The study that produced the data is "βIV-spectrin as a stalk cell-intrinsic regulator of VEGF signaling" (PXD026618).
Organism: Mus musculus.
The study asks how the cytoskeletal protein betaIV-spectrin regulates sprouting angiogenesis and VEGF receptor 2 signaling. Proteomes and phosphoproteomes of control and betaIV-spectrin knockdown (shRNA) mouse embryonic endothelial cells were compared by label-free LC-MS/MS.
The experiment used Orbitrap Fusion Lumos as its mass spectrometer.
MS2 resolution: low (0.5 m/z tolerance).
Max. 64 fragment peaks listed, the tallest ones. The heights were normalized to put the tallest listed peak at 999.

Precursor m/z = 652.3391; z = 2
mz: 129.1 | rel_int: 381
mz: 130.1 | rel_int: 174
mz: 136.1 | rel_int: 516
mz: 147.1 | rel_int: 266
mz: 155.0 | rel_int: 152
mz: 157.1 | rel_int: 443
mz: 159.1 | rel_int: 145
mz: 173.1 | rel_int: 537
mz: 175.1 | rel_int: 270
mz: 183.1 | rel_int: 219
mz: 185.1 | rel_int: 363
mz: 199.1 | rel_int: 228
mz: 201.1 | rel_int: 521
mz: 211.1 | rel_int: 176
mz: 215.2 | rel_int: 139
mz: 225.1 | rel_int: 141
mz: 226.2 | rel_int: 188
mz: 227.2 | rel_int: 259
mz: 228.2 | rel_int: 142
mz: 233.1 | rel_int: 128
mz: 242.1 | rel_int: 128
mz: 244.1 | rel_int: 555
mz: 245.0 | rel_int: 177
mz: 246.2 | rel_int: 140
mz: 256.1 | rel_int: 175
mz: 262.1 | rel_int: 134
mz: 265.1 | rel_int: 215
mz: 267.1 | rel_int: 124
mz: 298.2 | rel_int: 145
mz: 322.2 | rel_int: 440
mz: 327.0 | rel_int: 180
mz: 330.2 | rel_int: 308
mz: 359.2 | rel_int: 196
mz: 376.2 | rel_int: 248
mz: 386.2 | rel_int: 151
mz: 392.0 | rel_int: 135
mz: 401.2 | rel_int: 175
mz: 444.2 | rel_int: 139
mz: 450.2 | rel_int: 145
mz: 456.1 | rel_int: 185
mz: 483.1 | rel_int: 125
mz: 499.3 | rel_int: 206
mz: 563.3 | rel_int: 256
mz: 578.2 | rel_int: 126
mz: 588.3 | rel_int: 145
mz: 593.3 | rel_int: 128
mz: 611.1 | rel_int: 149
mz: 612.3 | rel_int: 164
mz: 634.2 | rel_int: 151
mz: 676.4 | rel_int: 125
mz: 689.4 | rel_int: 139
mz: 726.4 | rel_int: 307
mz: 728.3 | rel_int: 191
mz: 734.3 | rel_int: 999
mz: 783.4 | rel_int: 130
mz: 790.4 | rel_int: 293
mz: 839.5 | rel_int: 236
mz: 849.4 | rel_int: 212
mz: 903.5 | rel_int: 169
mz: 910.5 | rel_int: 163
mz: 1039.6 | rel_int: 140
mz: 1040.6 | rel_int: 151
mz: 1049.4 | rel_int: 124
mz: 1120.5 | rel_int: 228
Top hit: AEEALNLLM(ox)QR (0.99)
Mods: oxidation on M9; Molecular formula: C54H94N16O19S; Theoretical neutral mass: 1302.6602 Da; Source protein: CD109 antigen (Cd109, Q8R422); Taxon: Mus musculus; Observed mass: 1302.664 Da; Order taken from the database: A1-E2, M9-Q10
Annotated peaks:
m/z 175.1: y1
m/z 450.2: y3
m/z 563.3: y4
m/z 676.4: y5
m/z 790.4: y6
m/z 903.5: y7
m/z 201.1: b2
m/z 330.2: b3
m/z 401.2: b4
m/z 157.1: y1-H2O
m/z 183.1: b2-H2O
m/z 173.1: a2